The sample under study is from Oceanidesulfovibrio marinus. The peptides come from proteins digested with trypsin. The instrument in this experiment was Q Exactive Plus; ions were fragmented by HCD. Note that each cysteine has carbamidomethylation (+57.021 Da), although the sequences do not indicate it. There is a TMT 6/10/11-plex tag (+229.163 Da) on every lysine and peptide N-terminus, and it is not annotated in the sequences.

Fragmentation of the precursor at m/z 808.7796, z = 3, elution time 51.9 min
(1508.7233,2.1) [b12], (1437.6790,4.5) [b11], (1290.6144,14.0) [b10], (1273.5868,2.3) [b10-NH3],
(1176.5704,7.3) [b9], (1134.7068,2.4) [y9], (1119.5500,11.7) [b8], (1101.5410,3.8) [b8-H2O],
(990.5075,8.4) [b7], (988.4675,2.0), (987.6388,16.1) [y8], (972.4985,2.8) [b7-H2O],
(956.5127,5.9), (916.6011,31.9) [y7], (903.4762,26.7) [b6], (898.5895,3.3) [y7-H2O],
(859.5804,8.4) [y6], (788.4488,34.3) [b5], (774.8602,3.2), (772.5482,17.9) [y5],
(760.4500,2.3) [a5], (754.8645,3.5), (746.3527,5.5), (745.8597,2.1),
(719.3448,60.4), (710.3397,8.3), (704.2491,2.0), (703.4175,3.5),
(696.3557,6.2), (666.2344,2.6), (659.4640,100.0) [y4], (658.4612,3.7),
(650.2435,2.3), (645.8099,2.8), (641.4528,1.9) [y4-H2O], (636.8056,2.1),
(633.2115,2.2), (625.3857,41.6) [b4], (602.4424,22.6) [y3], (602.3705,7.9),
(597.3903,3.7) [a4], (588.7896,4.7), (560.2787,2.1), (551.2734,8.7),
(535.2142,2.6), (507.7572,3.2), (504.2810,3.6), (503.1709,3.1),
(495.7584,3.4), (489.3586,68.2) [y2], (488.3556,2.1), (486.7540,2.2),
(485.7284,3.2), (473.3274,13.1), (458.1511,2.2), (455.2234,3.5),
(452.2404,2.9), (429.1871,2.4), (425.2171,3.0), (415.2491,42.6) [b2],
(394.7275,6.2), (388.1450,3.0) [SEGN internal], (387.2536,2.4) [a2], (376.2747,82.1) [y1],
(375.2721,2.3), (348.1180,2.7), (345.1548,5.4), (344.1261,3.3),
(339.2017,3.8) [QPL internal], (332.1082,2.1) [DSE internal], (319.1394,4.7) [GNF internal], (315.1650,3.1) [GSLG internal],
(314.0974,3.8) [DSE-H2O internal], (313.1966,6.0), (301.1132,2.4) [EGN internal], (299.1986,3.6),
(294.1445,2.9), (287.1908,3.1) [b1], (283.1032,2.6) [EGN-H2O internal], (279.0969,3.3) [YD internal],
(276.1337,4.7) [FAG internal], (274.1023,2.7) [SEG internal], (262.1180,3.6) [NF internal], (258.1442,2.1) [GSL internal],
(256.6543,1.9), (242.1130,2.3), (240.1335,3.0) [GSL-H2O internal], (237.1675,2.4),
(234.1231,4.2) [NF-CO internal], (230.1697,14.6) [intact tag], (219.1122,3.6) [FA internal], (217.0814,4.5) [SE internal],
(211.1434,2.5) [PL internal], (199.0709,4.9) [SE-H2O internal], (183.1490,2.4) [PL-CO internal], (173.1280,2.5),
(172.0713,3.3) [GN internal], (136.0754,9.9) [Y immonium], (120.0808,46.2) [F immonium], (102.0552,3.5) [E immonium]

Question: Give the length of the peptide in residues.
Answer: Peptide length = 19 residues.

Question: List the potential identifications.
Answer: GQPLYDSEGNFAGSLGLLK [99%]

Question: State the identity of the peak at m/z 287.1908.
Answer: m/z 287.1908 corresponds to b1, i.e. the first residue (G), charge 1+.

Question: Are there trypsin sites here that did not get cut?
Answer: No, none.

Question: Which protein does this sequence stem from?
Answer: histidine kinase (E8L03_15870, A0ABX6NKU0), residues 288 to 306; the same sequence is also encoded elsewhere (other genes: 1).